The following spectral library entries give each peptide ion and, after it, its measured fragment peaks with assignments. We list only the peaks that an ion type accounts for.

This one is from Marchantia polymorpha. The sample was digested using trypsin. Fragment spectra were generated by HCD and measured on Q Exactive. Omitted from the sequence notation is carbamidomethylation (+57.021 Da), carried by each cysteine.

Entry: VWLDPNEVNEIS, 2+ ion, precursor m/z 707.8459
[102.056,40] "imm E"
[106.050,11] "y1"
[159.093,11] "imm W"
[201.124,13] "y2-18"
[219.134,31] "y2"
[258.160,29] "a2"
[286.156,100] "b2"
[348.181,24] "y3"
[399.240,10] "b3"
[514.269,16] "b4"
[725.361,14] "b6"
[854.403,34] "b7"
[953.462,21] "b8"
[1067.505,12] "b9"
[1179.537,9] "b10-17"
[1196.557,32] "b10"
Confidence in the match: 99%

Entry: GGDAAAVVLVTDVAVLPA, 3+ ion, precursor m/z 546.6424
[115.051,5] "b2"
[115.087,1] "int(AA-28)"
[143.082,3] "int(AA)"
[143.118,3] "int(AV-28)"
[169.098,1] "y2-18"
[171.113,5] "int(AV)"
[183.149,1] "int(LP-28)"
[185.165,2] "int(VL-28)"
[187.073,1] "int(DA)"
[187.108,100] "y2"
[201.124,1] "int(VT)"
[211.145,2] "int(LP)"
[213.161,3] "int(VL)"
[214.118,2] "int(AAA)"
[215.103,1] "int(DV)"
[217.083,2] "int(TD)"
[230.078,10] "b3"
[242.151,1] "int(AAV)"
[270.181,4] "int(AVV)"
[273.119,4] "a4"
[284.198,3] "int(AVL)"
[286.140,4] "int(DVA)"
[300.192,7] "y3"
[301.115,7] "b4"
[312.226,2] "int(VVL)"
[313.188,2] "int(AAAV)"
[316.151,4] "int(VTD)"
[329.146,2] "int(DAAA)"
[341.219,1] "int(AAVV)"
[344.157,2] "a5"
[354.142,4] "b5-18"
[372.152,5] "b5"
[383.265,2] "int(AVVL)"
[385.209,4] "int(DVAV)"
[387.187,5] "int(TDVA)"
[425.177,1] "b6-18"
[429.234,2] "int(LVTD)"
[443.188,7] "b6"
[514.263,2] "a7"
[524.243,2] "b7-18"
[542.258,11] "b7"
[613.331,1] "a8"
[623.313,2] "b8-18"
[641.326,8] "b8"
[754.411,5] "b9"
[853.477,2] "b10"
[1069.559,2] "b12"
Confidence in the match: 99%

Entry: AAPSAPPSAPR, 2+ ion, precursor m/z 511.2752
[115.087,9] "a2"
[141.103,4] "int(AP-28)"
[143.082,5] "b2"
[157.098,11] "int(PS-28)"
[167.082,19] "int(PS-18)"
[169.098,5] "int(AP)"
[175.120,1] "y1"
[185.092,22] "int(PS)"
[238.119,43] "int(APS-18)"
[240.134,2] "b3"
[255.145,2] "y2-17"
[256.129,22] "int(APS)"
[264.151,5] "y5^2+"
[272.173,3] "y2"
[282.145,1] "int(PPS)"
[299.173,1] "a4"
[309.156,6] "b4-18"
[312.677,66] "y6^2+"
[327.167,5] "b4"
[343.209,1] "y3"
[348.196,5] "y7^2+"
[353.182,4] "int(PSAP)"
[370.208,3] "a5"
[380.193,8] "b5-18"
[398.204,4] "b5"
[430.242,3] "y4"
[431.235,2] "y9-18^2+"
[440.239,54] "y9^2+"
[527.295,25] "y5"
[606.339,2] "y6-18"
[607.324,3] "y6-17"
[624.348,100] "y6"
[695.385,24] "y7"
[764.406,2] "y8-18"
[782.417,29] "y8"
[879.471,10] "y9"
Confidence in the match: 99%